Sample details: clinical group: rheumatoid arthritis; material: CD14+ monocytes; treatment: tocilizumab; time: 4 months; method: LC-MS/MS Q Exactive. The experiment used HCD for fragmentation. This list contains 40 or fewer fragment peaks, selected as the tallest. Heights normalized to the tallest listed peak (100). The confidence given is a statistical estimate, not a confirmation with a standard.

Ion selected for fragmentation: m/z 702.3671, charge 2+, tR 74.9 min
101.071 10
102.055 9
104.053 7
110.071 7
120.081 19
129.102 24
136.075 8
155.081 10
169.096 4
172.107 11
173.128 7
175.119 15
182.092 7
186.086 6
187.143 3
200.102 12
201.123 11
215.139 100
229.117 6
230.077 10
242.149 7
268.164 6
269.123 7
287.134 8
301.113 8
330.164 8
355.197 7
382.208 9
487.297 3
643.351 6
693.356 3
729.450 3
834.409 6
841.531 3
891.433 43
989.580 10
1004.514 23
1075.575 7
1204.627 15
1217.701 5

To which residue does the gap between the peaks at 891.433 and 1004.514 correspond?
They sit 113.081 apart, and that matches leucine or isoleucine (L/I) (residue mass 113.084).

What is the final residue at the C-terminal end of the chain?
It is arginine (R).

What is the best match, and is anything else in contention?
QASLLGSMEQALR
Chance of being right: 99%
Other possibilities: none in contention

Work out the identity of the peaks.
101.071 (a1), 102.055 (imm E), 104.053 (imm M), 172.107 (a2), 175.119 (y1), 182.092 (b2-H2O), 200.102 (b2), 269.123 (b3-H2O), 287.134 (b3), 382.208 (b4-H2O), 487.297 (y4), 693.356 (prec-H2O²⁺), 834.409 (y7), 891.433 (y8), 1004.514 (y9), 1204.627 (y11)